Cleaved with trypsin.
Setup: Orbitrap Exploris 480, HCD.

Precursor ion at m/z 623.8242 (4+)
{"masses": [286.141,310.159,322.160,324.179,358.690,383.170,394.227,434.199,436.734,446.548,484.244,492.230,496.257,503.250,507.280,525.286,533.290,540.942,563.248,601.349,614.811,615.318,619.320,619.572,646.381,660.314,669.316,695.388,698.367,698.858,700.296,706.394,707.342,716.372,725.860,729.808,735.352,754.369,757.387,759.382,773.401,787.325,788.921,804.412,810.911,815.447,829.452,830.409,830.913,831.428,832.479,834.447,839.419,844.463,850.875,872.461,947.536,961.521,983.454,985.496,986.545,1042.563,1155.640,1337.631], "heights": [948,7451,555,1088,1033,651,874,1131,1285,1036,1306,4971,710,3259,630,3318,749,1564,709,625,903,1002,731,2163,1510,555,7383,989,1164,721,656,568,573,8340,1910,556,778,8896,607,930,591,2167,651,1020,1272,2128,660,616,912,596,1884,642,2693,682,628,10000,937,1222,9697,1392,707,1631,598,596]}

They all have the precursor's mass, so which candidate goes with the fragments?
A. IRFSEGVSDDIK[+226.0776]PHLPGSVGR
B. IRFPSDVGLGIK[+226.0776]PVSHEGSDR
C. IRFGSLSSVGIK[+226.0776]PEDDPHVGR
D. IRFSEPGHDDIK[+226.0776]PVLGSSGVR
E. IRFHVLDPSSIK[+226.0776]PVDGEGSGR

IRFPSDVGLGIK[+226.0776]PVSHEGSDR (B). The matched b and y ions number 1 for A, 26 for B, 2 for C, 1 for D and 2 for E.

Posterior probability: 90%
Peak annotations: 358.690 = b6++, 434.199 = y4, 436.734 = b8++, 446.548 = y10+++, 484.244 = y11+++, 492.230 = y9++, 503.250 = y12+++, 525.286 = internal GIK[+226.0776], 540.942 = y13+++, 563.248 = y5, 601.349 = b5, 619.320 = parent-H2O++++, 619.572 = parent-NH3++++, 660.314 = y17+++, 669.316 = y10++, 698.367 = b6-H2O, 700.296 = y6, 716.372 = b6, 725.860 = y11++, 754.369 = y12++, 773.401 = b20+++, 787.325 = y7, 810.911 = y13++, 815.447 = b7, 830.409 = y14-H2O++, 830.913 = y14-NH3++, 831.428 = parent+++, 839.419 = y14++, 844.463 = b14-H2O++, 872.461 = b8, 983.454 = y9, 1042.563 = b10, 1155.640 = b11, 1337.631 = y10